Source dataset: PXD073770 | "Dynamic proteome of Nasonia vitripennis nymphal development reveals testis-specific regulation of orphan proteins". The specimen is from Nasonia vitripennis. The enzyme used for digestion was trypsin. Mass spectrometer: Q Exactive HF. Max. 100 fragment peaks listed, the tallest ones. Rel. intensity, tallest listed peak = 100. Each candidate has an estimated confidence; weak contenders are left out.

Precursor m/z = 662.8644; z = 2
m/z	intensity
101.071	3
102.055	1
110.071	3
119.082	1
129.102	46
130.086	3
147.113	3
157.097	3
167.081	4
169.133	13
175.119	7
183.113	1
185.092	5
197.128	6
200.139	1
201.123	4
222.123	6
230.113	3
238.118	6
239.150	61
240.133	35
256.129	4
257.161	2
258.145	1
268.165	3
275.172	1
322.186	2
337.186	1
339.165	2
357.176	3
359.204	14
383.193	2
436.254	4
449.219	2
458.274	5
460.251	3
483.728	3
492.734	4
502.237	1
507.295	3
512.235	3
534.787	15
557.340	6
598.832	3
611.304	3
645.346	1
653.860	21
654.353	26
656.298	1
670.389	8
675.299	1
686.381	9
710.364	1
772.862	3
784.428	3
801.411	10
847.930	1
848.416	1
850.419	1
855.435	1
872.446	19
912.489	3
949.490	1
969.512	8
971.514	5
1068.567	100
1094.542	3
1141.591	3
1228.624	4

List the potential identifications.
QKPVADEVVPSR
Assignment confidence: confident

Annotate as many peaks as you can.
a1 101.071
E immonium 102.055
internal-PS-CO 157.097
internal-PS-H2O 167.081
internal-PV-CO 169.133
y1 175.119
internal-PS 185.092
internal-PV 197.128
b2-H2O 239.150
b2-NH3 240.133
b2 257.161
internal-PVA 268.165
b3-NH3 337.186
y3 359.204
internal-PVAD 383.193
b4-NH3 436.254
y4 458.274
b5-NH3 507.295
internal-PVADE 512.235
y10^2+ 534.787
y5 557.340
y11^2+ 598.832
internal-PVADEV 611.304
p-H2O^2+ 653.860
p-NH3^2+ 654.353
y6 686.381
y7 801.411
y8 872.446
b9-NH3 949.490
y9 971.514
y10 1068.567

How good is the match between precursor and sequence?
Calc. m/z 662.8646, error -0.3 ppm.

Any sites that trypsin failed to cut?
Missed sites: 0.